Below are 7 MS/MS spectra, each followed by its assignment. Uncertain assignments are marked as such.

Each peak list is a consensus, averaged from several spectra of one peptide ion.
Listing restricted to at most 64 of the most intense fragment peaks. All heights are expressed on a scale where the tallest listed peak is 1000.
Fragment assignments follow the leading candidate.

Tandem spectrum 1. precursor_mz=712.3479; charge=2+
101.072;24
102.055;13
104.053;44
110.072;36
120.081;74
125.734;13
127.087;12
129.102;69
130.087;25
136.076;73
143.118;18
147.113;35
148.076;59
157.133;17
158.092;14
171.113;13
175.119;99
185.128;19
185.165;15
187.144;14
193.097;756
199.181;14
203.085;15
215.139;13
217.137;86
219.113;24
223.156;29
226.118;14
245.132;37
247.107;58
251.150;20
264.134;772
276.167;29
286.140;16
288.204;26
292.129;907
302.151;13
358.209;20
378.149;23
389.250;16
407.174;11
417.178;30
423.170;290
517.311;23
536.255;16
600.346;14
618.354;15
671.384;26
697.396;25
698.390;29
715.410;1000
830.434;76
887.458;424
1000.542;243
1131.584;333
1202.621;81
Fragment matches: 104.053 (immonium M) | 136.076 (immonium Y) | 143.118 (int IG-CO) | 157.133 (int AL-CO) | 158.092 (y1-NH3) | 171.113 (int IG) | 175.119 (y1) | 185.128 (int AL) | 187.144 (int LT-CO) | 203.085 (int AM) | 215.139 (int LT) | 217.137 (int MI-CO) | 245.132 (int MI) | 276.167 (y2) | 286.140 (int IGD) | 302.151 (int MIG) | 358.209 (y7++) | 389.250 (y3) | 417.178 (int MIGD) | 517.311 (y5) | 600.346 (y6-H2O) | 618.354 (y6) | 697.396 (y7-H2O) | 698.390 (y7-NH3) | 715.410 (y7) | 830.434 (y8) | 887.458 (y9) | 1000.542 (y10) | 1131.584 (y11) | 1202.621 (y12)
Possible sequences:
#1 (cm)-YAMIGDPTGALTR	99%
Theoretical neutral mass: 1422.6813 Da

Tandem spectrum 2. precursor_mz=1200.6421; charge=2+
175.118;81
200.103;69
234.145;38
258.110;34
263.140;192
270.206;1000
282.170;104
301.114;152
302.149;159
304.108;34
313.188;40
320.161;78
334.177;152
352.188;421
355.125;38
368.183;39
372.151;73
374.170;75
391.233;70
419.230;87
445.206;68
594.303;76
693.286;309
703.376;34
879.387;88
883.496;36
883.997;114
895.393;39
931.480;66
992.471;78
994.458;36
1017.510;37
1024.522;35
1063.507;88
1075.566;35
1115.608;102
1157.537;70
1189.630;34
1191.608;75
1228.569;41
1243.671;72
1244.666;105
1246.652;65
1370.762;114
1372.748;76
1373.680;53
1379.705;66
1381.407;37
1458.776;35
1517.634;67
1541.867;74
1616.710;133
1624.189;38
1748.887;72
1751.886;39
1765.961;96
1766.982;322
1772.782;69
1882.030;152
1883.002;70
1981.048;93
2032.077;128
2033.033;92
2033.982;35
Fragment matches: 175.118 (y1) | 302.149 (b3-H2O) | 320.161 (b3) | 391.233 (a4) | 419.230 (b4) | 703.376 (y7) | 931.480 (y9) | 1115.608 (y11) | 1243.671 (y12) | 1244.666 (y12 isotope) | 1372.748 (y13) | 1883.002 (y18) | 1981.048 (b19-H2O)
Possible sequences:
#1 ATFVVDPQGII(ox)QAIEVTAEGIGR	90%
Theoretical neutral mass: 2399.2696 Da

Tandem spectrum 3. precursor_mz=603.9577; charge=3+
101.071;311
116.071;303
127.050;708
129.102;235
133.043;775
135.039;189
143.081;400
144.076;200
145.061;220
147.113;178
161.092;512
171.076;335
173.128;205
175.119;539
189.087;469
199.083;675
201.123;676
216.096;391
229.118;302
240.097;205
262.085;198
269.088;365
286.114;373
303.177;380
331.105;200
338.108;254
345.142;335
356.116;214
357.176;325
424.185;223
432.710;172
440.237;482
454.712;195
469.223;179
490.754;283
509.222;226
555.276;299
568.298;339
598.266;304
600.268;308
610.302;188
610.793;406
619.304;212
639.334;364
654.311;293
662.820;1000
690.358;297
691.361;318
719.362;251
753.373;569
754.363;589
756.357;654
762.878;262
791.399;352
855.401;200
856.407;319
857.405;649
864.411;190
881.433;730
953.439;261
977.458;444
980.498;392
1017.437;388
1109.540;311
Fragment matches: 101.071 (immonium Q) | 144.076 (a1) | 173.128 (int SL-CO) | 175.119 (y1) | 201.123 (int SL) | 216.096 (int SQ) | 229.118 (int EV) | 269.088 (b2-NH3) | 286.114 (b2) | 303.177 (y2) | 345.142 (int SQE) | 356.116 (b3-NH3) | 357.176 (int QEV) | 432.710 (y7-NH3++) | 440.237 (y3) | 490.754 (y8++) | 555.276 (y9++) | 568.298 (y4) | 610.302 (y10-H2O++) | 610.793 (y10-NH3++) | 619.304 (y10++) | 639.334 (y5) | 654.311 (y11-NH3++) | 662.820 (y11++) | 719.362 (y12++) | 753.373 (y6) | 762.878 (y13++) | 864.411 (y7-NH3) | 881.433 (y7) | 980.498 (y8) | 1109.540 (y9)
Possible sequences:
#1 (cam)-NNSLSQEVQNAQHQR	99%
Theoretical neutral mass: 1808.8514 Da

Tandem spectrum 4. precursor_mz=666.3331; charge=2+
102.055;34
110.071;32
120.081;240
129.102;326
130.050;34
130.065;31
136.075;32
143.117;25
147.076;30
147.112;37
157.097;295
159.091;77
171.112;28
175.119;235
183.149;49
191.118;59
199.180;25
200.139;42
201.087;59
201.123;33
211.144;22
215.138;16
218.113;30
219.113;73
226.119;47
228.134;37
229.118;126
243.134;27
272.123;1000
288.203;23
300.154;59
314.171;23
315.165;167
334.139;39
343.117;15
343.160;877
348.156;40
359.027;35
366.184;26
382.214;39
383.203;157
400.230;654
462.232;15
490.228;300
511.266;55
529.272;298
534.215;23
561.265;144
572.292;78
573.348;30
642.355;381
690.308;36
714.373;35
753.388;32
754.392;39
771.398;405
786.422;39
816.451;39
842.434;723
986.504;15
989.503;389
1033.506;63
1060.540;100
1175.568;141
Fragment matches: 102.055 (immonium E) | 120.081 (immonium F) | 129.102 (a1) | 157.097 (b1) | 175.119 (y1) | 191.118 (int AF-CO) | 201.087 (int AE) | 215.138 (int EL-CO) | 219.113 (int AF) | 226.119 (int PQ) | 243.134 (int EL) | 272.123 (b2) | 314.171 (int AEL) | 315.165 (a3) | 334.139 (int DAF) | 343.160 (b3) | 348.156 (int FAE) | 382.214 (y3-H2O) | 383.203 (y3-NH3) | 400.230 (y3) | 462.232 (a4) | 490.228 (b4) | 511.266 (y4-H2O) | 529.272 (y4) | 561.265 (b5) | 642.355 (y5) | 690.308 (b6) | 753.388 (y6-H2O) | 771.398 (y6) | 842.434 (y7) | 989.503 (y8) | 1060.540 (y9) | 1175.568 (y10)
Possible sequences:
#1 (carb)-LDAFAELEPQR	99%
Theoretical neutral mass: 1330.6517 Da

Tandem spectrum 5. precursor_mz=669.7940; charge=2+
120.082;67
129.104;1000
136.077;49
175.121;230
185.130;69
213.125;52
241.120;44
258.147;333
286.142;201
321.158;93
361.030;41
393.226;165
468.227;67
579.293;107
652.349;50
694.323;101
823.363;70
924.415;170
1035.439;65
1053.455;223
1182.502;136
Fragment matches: 120.082 (immonium F) | 129.104 (a1) | 175.121 (y1) | 258.147 (a2) | 286.142 (b2) | 393.226 (y3) | 579.293 (y5) | 694.323 (y6) | 823.363 (y7) | 924.415 (y8) | 1035.439 (y9-H2O) | 1053.455 (y9) | 1182.502 (y10)
Possible sequences:
#1 (cam)-VEETEDADAFR	90%
#2 VE(cam)ETEDADAFR	5%
Theoretical neutral mass: 1337.5735 Da

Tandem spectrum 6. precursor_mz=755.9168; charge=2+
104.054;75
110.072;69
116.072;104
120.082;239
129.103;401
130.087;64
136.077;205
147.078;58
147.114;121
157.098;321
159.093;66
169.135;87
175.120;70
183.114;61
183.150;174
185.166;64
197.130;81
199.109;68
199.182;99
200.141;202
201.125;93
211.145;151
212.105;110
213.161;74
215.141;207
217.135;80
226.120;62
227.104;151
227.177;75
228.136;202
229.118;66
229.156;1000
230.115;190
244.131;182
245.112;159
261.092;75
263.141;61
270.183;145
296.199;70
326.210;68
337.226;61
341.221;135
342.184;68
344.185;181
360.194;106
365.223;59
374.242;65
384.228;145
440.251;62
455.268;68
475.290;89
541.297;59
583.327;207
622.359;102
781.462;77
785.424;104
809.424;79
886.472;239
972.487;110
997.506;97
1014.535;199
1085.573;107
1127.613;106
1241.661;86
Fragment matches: 120.082 (immonium F) | 129.103 (a1) | 130.087 (y1-NH3) | 136.077 (immonium Y) | 147.114 (y1) | 157.098 (b1) | 200.141 (int LN-CO) | 212.105 (int QT-H2O) | 228.136 (int LN) | 229.156 (y2-NH3) | 230.115 (int QT) | 270.183 (b2) | 341.221 (int LNL) | 374.242 (y4) | 384.228 (b3) | 475.290 (y5) | 622.359 (y6) | 785.424 (y7) | 886.472 (y8) | 997.506 (y9-NH3) | 1014.535 (y9) | 1127.613 (y10) | 1241.661 (y11)
Possible sequences:
#1 (carb)-LLNLQTYFTAGVK	99%
Theoretical neutral mass: 1509.8191 Da

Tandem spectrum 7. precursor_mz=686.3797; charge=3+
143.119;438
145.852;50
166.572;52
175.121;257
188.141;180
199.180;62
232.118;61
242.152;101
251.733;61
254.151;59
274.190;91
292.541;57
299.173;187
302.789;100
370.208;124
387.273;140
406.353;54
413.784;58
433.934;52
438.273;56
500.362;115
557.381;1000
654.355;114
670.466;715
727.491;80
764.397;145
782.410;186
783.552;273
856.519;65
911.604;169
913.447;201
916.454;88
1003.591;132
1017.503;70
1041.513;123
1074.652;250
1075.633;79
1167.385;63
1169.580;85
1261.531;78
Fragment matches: 175.121 (y1) | 242.152 (int QL) | 274.190 (y2) | 299.173 (b3) | 370.208 (int QQL) | 387.273 (y3) | 500.362 (y4) | 557.381 (y5) | 670.466 (y6) | 783.552 (y7) | 911.604 (y8)
Possible sequences:
#1 (cam)-AAVLMESQMQQLIGILVR	40%
#2 AAVLMESQM(cam)QQLIGILVR	30%
#3 AAVLM(cam)ESQMQQLIGILVR	25%

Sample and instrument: The sample material stems from Escherichia coli. Tandem mass spectra were obtained by HCD.